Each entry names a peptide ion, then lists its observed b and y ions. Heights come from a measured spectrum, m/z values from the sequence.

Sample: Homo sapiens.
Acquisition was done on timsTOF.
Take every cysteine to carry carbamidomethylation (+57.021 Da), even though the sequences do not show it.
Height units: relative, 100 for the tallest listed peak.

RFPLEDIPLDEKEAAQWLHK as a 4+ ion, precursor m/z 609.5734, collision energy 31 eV
284.172	85	y2
304.177	42	b2
397.256	25	y3
401.230	86	b3
514.314	52	b4
555.806	92	y9++
583.335	45	y4
643.356	61	b5
677.841	77	y11++
711.394	40	y5
734.383	100	y12++
758.383	97	b6
782.431	30	y6
782.910	68	y13++
839.452	45	y14++
853.468	22	y7
871.467	31	b7
961.486	37	y16++
1110.605	34	y9
1354.675	39	y11
1467.759	66	y12

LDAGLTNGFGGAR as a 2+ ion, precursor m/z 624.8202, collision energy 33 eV
360.199	20	y4
564.289	63	y6
571.309	63	b6
678.332	85	y7
685.352	100	b7
779.379	54	y8
892.464	33	y9
949.485	87	y10
1135.549	31	y12

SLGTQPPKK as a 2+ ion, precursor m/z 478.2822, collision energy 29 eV
201.123	18	b2
258.145	10	b3
359.193	18	b4
372.261	25	y3
469.313	43	y4
681.357	6	b7
698.420	22	y6
755.441	100	y7

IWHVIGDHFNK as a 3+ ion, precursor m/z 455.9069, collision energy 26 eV
261.156	58	y2
300.171	52	b2
330.659	56	y5++
408.224	31	y3
415.711	74	y7++
437.230	30	b3
465.246	48	y8++
533.775	100	y9++
536.298	30	b4
545.283	68	y4
610.304	34	b10++
626.815	37	y10++
660.310	60	y5
717.331	52	y6
821.430	21	b7
830.416	24	y7
929.484	29	y8
958.489	29	b8
1066.543	16	y9

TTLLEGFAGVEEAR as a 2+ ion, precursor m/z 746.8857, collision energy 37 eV
246.156	10	y2
316.187	27	b3
375.199	20	y3
429.271	46	b4
504.241	44	y4
558.313	9	b5
603.310	36	y5
615.335	16	b6
660.331	56	y6
731.368	59	y7
762.403	30	b7
833.440	7	b8
878.437	11	y8
890.462	8	b9
935.458	100	y9
989.530	11	b10
1064.501	65	y10
1118.573	14	b11
1177.585	37	y11
1290.669	9	y12

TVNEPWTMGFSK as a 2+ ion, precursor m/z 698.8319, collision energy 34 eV
315.166	100	b3
438.235	46	y4
444.209	26	b4
569.275	55	y5
670.323	55	y6
727.341	95	b6
828.389	26	b7
856.402	27	y7
953.455	54	y8
959.429	40	b8
1082.498	65	y9
1196.541	58	y10

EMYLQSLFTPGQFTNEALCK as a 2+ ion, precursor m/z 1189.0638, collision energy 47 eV
307.143	68	y2
420.228	43	y3
424.154	59	b3
491.265	41	y4
537.238	46	b4
620.307	47	y5
665.296	73	b5
734.350	59	y6
752.328	25	b6
835.398	64	y7
865.412	21	b7
982.466	69	y8
1012.481	100	b8
1110.525	14	y9
1113.529	69	b9
1167.546	23	y10
1210.581	19	b10
1264.599	41	y11
1267.603	69	b11
1365.647	41	y12
1395.661	29	b12
1512.715	67	y13
1625.799	47	y14

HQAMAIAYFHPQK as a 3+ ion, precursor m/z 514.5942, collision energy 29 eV
266.125	68	b2
275.171	26	y2
337.162	52	b3
372.224	42	y3
410.211	39	y6++
445.730	42	y7++
468.202	39	b4
509.283	39	y4
537.790	48	y9++
539.240	100	b5
652.324	30	b6
656.352	16	y5
698.335	33	b12++
723.361	24	b7
819.415	46	y6
886.424	13	b8
890.452	18	y7
1003.536	26	y8
1033.492	19	b9
1074.573	23	y9